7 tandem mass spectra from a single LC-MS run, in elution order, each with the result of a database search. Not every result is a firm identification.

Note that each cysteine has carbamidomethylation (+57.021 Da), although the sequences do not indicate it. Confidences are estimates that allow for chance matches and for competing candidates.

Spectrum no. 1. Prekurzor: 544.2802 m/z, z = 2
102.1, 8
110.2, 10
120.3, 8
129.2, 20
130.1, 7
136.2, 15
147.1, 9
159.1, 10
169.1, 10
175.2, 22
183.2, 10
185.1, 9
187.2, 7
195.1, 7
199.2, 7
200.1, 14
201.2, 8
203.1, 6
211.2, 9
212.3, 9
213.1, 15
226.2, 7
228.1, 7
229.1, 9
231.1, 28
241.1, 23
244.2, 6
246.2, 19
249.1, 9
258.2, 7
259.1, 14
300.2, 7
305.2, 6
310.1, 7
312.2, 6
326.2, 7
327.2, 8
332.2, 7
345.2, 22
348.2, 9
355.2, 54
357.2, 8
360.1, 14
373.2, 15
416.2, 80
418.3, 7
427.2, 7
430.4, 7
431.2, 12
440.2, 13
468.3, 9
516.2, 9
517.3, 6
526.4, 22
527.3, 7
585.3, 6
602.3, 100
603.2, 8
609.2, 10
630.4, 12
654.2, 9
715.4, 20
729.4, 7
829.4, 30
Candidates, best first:
* EENLWAVAR, probability 99%
Chemical formula: C48H74N14O15; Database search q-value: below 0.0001; Order not fixed by the main ion series: none
What each peak is:
602.3 y5
416.2 y4
355.2 b3-H2O
829.4 y7
231.1 a2
241.1 b2-H2O
175.2 y1
345.2 y3
715.4 y6
246.2 y2
373.2 b3
259.1 b2
159.1 immonium W
229.1 y2-NH3
468.3 b4-H2O
654.2 b5-H2O
327.2 y3-H2O
603.2 y5 isotope
228.1 y2-H2O
585.3 y5-NH3

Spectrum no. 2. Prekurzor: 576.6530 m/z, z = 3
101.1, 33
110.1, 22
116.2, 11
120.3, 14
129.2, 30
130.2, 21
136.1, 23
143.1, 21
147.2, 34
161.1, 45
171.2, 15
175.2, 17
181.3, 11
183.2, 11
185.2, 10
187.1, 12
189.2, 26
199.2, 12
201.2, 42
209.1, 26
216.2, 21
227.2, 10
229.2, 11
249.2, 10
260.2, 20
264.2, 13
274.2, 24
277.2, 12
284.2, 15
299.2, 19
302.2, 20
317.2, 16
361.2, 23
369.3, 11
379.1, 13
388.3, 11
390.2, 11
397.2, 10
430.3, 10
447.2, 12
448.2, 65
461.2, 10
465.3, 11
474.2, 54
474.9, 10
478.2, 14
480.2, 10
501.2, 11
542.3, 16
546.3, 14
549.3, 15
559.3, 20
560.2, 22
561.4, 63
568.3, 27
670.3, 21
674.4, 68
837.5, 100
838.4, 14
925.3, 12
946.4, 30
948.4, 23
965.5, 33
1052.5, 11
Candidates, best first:
* AADESHVPALHQLVLK, probability 50%
What each peak is:
448.2 y12(3+)
474.2 b5
147.2 y1
129.2 y1-H2O
110.1 immonium H
143.1 b2
559.3 y10(2+)
260.2 y2
369.3 b4-H2O or y6(2+)
461.2 y8(2+)

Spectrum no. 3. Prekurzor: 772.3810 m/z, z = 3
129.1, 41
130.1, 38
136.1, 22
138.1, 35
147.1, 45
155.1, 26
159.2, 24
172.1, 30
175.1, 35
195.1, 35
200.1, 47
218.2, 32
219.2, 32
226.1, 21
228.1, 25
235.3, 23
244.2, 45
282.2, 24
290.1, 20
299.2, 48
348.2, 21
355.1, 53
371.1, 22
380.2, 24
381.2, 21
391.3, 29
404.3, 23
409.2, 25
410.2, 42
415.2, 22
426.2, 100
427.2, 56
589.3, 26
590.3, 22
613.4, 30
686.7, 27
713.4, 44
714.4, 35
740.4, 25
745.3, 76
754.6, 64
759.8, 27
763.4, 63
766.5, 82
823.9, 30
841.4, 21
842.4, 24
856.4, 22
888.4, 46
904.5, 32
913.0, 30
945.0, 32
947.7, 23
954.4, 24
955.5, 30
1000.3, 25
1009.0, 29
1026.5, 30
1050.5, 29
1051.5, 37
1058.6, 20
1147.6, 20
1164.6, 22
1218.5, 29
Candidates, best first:
* QAVQIEQHYGRPM[Oxidation]DIEWAK, probability 98%
Chemical formula: C102H155N29O31S; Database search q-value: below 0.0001; Order not fixed by the main ion series: Q1-A2, H8-Y9, G10-E16
What each peak is:
766.5 parent-H2O(3+)
299.2 b3
200.1 b2
888.4 y14(2+)
147.1 y1
410.2 b4-NH3
129.1 y1-H2O
945.0 y15(2+)
218.2 y2
172.1 a2
823.9 y13(2+)
1009.0 y16(2+)
1218.5 y10
759.8 y12(2+)
409.2 b4-H2O
282.2 b3-NH3
159.2 immonium W
404.3 y3
136.1 immonium Y
1058.6 y17(2+)

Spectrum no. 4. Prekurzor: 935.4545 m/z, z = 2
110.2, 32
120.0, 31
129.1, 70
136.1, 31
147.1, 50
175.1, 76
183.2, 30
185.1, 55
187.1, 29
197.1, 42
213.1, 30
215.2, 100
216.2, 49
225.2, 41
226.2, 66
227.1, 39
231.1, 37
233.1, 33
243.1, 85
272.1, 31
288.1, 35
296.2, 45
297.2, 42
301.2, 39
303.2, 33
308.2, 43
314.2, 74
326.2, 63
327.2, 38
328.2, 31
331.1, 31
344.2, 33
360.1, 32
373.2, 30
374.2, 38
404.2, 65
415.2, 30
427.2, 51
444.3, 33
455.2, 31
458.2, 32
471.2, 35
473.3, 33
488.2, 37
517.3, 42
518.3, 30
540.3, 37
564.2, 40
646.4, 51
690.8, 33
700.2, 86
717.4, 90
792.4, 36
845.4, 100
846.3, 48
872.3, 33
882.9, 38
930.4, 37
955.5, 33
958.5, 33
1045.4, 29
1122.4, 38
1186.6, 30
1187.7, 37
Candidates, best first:
* EITEPQFAYGM[Oxidation]EGLLR, probability 90%
Chemical formula: C83H128N20O27S; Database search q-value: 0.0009; Order not fixed by the main ion series: E1-I2, P5-F7, A8-E12, G13-L14
What each peak is:
845.4 b7
215.2 a2
243.1 b2
175.1 y1
326.2 b3-H2O
846.3 b7 isotope
225.2 b2-H2O
288.1 y2
344.2 b3
473.3 b4
458.2 y4
455.2 b4-H2O
136.1 immonium Y
120.0 immonium F

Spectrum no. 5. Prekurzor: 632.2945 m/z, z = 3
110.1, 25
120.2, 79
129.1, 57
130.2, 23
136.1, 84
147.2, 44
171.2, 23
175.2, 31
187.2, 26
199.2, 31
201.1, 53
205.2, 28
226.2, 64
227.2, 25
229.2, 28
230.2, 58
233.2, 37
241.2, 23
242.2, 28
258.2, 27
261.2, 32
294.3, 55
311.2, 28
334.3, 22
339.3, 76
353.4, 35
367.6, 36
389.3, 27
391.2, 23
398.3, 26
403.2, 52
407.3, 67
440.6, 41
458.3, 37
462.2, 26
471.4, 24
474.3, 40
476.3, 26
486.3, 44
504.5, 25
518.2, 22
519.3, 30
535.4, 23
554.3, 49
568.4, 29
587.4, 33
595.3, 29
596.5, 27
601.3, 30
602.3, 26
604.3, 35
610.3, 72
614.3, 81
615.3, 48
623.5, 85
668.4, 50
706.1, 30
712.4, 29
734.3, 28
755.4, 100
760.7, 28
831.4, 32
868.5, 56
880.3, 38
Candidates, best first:
* YM[Oxidation]AGDPTAGM[Oxidation]LSGGFLFK, probability 99%
Chemical formula: C85H127N19O26S2; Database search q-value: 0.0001; Order not fixed by the main ion series: Y1-M2, A3-G9, G13-F15
What each peak is:
755.4 y7
136.1 immonium Y
614.3 b12(2+)
120.2 immonium F
407.3 y3
129.1 y1-H2O
868.5 y8
294.3 y2
668.4 y6
554.3 b5 or y4
147.2 y1
440.6 b9(2+)
880.3 b9
311.2 b2
734.3 b7-H2O
389.3 y3-H2O

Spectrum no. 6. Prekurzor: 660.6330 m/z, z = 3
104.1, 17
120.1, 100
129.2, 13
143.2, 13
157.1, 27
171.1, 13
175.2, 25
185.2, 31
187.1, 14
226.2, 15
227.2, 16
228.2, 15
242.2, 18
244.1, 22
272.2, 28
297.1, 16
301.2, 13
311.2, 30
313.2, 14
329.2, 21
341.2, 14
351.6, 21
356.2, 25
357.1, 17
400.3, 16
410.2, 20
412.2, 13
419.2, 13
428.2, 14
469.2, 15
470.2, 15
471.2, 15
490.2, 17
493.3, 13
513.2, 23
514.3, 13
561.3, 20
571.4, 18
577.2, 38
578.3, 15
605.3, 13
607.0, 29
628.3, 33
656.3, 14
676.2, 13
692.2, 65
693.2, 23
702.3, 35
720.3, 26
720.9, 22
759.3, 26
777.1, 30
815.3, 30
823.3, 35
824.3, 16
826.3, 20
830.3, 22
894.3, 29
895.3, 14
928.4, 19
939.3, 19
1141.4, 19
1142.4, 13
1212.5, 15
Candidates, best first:
* ADGINPEELFAMDSAM[Oxidation]PR, probability 99%
Chemical formula: C83H130N22O30S2; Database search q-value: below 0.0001; Order not fixed by the main ion series: A1-D2, I4-E8
What each peak is:
120.1 immonium F
692.2 y6
577.2 y5
823.3 y7
702.3 b13(2+)
894.3 y8
272.2 y2
175.2 y1
693.2 y6 isotope
244.1 b3
826.3 b8
939.3 b9
490.2 y4
104.1 immonium M
824.3 y7 isotope
470.2 b9(2+)
578.3 y5 isotope
187.1 b2
895.3 y8 isotope
412.2 y7(2+)
419.2 y3

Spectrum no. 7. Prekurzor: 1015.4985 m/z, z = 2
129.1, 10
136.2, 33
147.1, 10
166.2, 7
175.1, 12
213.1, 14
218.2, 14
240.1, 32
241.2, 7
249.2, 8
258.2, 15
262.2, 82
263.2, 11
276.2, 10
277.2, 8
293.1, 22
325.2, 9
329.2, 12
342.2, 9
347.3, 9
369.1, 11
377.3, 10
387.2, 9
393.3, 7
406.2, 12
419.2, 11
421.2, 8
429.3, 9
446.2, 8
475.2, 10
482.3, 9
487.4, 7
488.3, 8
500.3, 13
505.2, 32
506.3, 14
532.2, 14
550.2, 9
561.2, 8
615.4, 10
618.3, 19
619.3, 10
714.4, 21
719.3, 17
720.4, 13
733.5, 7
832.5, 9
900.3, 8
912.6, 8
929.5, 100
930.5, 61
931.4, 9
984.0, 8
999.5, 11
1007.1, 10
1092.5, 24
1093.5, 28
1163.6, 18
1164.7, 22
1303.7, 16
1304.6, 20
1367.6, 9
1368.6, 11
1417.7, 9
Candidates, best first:
* GSIYELGM[Oxidation]AYPLTLGADSR, probability 99%
Chemical formula: C89H140N22O30S; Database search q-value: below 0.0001; Protein: YomR (SPN3US_0168, G5DER1); Position in protein: 960-978; Order not fixed by the main ion series: G1-I3, G15-A16
What each peak is:
929.5 y9
262.2 y2
930.5 y9 isotope
136.2 immonium Y
240.1 b3-H2O
505.2 y5
1092.5 y10
618.3 y6
1163.6 y11
719.3 y7
258.2 b3
506.3 y5 isotope
532.2 b5-H2O
720.4 b7
175.1 y1
377.3 y3
619.3 y6 isotope
832.5 y8
1367.6 y13
550.2 b5
912.6 y9-NH3
421.2 b4
487.4 y5-H2O
393.3 a4

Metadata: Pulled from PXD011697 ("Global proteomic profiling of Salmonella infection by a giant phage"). Sampled organism(s): Salmonella phage SPN3US. The proteins had been digested by trypsin. MS instrument: Orbitrap Fusion Lumos. The fragment scans are low resolution (about ±0.5 m/z).